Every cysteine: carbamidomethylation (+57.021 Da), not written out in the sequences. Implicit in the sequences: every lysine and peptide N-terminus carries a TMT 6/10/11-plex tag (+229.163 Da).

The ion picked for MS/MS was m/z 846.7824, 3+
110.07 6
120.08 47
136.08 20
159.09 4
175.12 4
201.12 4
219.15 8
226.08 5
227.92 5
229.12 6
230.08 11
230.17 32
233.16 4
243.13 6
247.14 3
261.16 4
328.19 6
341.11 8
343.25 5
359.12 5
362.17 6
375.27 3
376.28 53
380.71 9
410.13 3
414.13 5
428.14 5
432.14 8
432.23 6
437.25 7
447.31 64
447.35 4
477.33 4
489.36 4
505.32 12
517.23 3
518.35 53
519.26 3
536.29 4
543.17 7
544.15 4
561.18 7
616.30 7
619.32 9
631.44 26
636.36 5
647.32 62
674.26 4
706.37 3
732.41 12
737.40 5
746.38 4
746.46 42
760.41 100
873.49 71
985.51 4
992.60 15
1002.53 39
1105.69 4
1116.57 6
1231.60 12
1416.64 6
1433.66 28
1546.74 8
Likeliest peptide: SDSQIIENDSDLFVDLAAK
Reliability: high
PTMs: only the fixed ones
Bonds covered: 15 of 18
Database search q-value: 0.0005
Source protein: U11/U12 small nuclear ribonucleoprotein 48 kDa protein (SNRNP48, Q6IEG0)
Protein's organism: Homo sapiens
Stretches of unproven order: S1-D2, S10-D11, F13-V14
Marked peaks: 120.08 = imm F, 201.12 = int DL-28, 219.15 = int FV-28, 229.12 = int DL, 230.08 = int ND, 230.17 = intact tag, 233.16 = int LF-28, 243.13 = int IE, 247.14 = int FV, 261.16 = int LF, 328.19 = int VDL, 341.11 = int END-18, 359.12 = int END, 362.17 = int FVD, 376.28 = y1, 432.14 = int NDSD, 432.23 = b2, 447.31 = y2, 518.35 = y3, 519.26 = b3, 619.32 = a4, 631.44 = y4, 647.32 = b4, 732.41 = a5, 746.46 = y5, 760.41 = b5, 873.49 = b6, 985.51 = b7-17, 992.60 = y7, 1002.53 = b7, 1105.69 = y8, 1116.57 = b8, 1231.60 = b9, 1416.64 = b11-17, 1433.66 = b11, 1546.74 = b12

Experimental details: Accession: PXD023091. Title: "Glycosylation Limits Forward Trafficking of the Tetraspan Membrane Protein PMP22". The biological material was derived from Homo sapiens. Sample details: strain: HEK293; material: cell lysate; treatment: anti-myc co-immunoprecipitation (PMP22 bait); extract: anti-myc immunoprecipitate; method: TMT 6-plex, MudPIT LC-MS/MS. The peptides come from proteins digested with trypsin. Method used for fragmentation: HCD.